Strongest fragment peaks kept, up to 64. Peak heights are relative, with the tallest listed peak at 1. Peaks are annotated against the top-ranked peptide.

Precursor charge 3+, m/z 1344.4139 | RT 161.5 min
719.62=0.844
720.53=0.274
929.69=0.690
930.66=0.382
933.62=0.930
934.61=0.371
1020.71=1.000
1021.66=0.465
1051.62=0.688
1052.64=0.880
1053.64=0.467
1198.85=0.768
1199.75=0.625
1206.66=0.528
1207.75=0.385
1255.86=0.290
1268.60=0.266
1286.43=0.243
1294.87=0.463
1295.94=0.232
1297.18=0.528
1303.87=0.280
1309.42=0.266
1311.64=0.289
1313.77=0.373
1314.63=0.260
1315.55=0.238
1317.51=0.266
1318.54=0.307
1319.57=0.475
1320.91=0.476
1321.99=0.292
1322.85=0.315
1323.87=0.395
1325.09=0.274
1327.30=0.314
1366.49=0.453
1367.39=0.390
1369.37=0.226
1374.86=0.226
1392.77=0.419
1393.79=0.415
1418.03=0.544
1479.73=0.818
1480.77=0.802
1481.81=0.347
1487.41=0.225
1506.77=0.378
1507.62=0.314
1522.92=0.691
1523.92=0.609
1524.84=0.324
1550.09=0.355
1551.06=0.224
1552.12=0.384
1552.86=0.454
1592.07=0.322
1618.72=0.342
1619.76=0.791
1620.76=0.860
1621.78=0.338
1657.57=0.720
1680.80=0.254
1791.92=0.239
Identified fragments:
933.62  y5
1020.71  y6
1392.77  y9
1479.73  y10
1552.12  y25²⁺
719.62  b4
929.69  b6
1198.85  b9
1522.92  b12
1506.77  b25²⁺
1550.09  b26²⁺
1374.86  y9-H2O
1206.66  y7 or y18²⁺
1311.64  y20²⁺ or b22-H2O²⁺
720.53  b4 13C
930.66  b6 13C
934.61  y5 13C
1021.66  y6 13C
1199.75  b9 13C
1393.79  y9 13C
1480.77  y10 13C
1523.92  b12 13C
Assignment: [+304.2071]-ITTVPLPTAPNIPIIDYEVSISGEWSPWQAK[+304.2071] [90%]
Mods: a TMTpro tag on the N-terminus and a TMTpro tag on K31
Calculated monoisotopic mass: 4030.1953 Da
Precursor error: +6.1 ppm
Precursor neutral mass: 4030.220 Da

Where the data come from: The biological material was derived from Homo sapiens. Digestion protease: trypsin. Instrument: Orbitrap Fusion Lumos, CID. The fragment scans are low resolution (about ±0.5 m/z).